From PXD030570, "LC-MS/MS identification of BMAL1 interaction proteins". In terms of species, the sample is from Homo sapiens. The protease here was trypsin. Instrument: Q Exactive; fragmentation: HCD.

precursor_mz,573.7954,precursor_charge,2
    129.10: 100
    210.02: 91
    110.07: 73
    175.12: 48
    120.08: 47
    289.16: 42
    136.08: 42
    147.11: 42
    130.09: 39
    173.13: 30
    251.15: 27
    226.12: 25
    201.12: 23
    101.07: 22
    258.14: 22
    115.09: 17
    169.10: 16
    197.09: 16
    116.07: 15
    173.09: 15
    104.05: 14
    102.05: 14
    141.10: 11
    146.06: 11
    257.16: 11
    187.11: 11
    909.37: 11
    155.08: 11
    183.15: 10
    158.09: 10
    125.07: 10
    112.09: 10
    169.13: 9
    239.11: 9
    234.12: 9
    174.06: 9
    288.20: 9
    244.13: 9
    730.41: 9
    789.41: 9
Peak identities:
mz,ion
147.11,y1 +K
730.41,y6
174.06,b1 +(+26)-M(ox)
129.10,y1-H2O
130.09,y1-NH3
257.16,y2-H2O
258.14,y2-NH3
146.06,a1
101.07,imm Q
102.05,imm E
104.05,imm M
Peptide matches:
  (+26)-M(ox)DKNELVQK | 40%
Measured neutral mass: 1145.576 Da